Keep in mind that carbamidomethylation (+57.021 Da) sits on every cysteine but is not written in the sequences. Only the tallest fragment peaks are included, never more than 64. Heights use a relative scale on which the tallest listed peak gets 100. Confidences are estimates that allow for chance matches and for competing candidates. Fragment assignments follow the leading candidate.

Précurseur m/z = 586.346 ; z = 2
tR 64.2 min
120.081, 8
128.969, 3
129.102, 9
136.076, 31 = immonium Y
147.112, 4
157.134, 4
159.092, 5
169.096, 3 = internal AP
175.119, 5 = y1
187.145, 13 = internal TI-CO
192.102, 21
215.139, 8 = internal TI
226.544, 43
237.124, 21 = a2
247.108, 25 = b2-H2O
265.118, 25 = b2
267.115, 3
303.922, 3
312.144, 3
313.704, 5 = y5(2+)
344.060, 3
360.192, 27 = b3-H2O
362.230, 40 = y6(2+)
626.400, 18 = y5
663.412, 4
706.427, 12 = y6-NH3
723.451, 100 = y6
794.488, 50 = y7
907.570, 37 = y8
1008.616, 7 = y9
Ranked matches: {"YTIAPPQILR": 0.99}
Modified residues: none
Elemental formula: C55H90N14O14
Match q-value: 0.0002
From protein: Translation initiation factor IF2/IF5 domain-containing protein (FOMPIDRAFT_1022555, S8FPQ8)
Position in protein: 234-243

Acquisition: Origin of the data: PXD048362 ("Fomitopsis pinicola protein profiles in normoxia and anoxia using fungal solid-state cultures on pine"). The origin of the sample is Fomitopsis pinicola. Proteins run briefly into SDS-PAGE, excised as a single band, trypsin digested; peptides analysed by LC-MS/MS on an Orbitrap (Q-Exactive HF / Exploris 480). For digestion, trypsin was used. The instrument used was Orbitrap Exploris 480.